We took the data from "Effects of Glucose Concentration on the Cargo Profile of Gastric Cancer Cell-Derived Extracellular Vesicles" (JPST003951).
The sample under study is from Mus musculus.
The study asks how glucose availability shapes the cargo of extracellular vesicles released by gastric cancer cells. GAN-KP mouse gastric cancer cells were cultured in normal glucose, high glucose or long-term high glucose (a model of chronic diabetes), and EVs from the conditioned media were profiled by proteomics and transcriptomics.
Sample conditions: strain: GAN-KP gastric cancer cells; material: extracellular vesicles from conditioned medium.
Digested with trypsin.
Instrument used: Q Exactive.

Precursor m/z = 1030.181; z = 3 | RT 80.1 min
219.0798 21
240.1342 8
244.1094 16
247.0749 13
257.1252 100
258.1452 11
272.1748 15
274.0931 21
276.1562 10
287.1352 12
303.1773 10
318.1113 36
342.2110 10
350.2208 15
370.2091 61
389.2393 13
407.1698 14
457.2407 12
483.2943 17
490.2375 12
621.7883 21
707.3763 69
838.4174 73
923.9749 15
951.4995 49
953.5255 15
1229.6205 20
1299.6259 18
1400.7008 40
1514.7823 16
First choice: GAQIISGQEEGVYGWITANYIMGNFLEK
Confidence in the match: probable, 90%
Lower-ranked matches: none in contention
PTMs: none
Formula: C140H210N34O43S
Monoisotopic mass: 3087.5012 Da
Intensity explained: 64%
Bond coverage: 9 of 27
Neutral mass: 3087.521 Da
Residues the ladder does not order: G1-Q3, S6-I16, T17-Y20, G23-F25, E27-K28
Fragment assignments:
  244.1094 int(GW)
  257.1252 b3
  258.1452 y2-H2O
  276.1562 y2
  287.1352 int(TAN)
  370.2091 b4
  389.2393 y3
  407.1698 int(YGW)
  483.2943 b5
  707.3763 y6
  838.4174 y7
  951.4995 y8
  1400.7008 y12